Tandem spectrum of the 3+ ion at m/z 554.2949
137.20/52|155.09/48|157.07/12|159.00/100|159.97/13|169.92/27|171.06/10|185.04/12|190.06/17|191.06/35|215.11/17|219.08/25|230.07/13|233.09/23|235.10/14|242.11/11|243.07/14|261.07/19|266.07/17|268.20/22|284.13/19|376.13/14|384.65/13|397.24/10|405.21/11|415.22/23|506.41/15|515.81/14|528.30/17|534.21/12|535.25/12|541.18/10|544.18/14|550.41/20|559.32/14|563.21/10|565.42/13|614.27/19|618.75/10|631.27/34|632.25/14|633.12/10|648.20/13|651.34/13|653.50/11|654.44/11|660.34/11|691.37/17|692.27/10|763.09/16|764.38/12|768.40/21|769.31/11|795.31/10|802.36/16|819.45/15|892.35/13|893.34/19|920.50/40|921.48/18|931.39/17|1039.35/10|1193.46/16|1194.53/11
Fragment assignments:
  155.09 y1 +K[Label:13C(6)15N(2)]
  284.13 y2 +E
  397.24 y3 +L
  544.18 y4 +F
  631.27 y5 +S
  768.40 y6 +H
  384.65 y6^2
  931.39 y7 +Y
  1193.46 y9 +DF
  763.09 y12^2 +AFL
  893.34 b7
  515.81 b8^2 +H
  559.32 b9^2 +S
  137.20 y1-H2O
  266.07 y2-H2O
  614.27 y5-NH3
  190.06 b2-H2O
  191.06 b2-NH3
  550.41 b9-H2O^2
  632.25 y5 13C
  769.31 y6 13C
  1194.53 y9 13C
Possible sequences:
- K[Label:13C(6)15N(2)]AFLDFYHSFLEK[Label:13C(6)15N(2)] (confident, 99%)
Mods: a heavy SILAC label on K1 and a heavy SILAC label on K13
Formula: C69[13C]12H113N13[15N]4O20
Mass error: -0.2 ppm
Matched intensity: 39%
Organism: Homo sapiens
Precursor neutral mass: 1659.863 Da
Order taken from the database: A2-L4, D5-F6

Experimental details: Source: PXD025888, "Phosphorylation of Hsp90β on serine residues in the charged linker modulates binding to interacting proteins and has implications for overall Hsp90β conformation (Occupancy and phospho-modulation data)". Sample origin: Homo sapiens. MS instrument: Orbitrap Fusion. Fragment masses are of low resolution, good to about 0.5 m/z.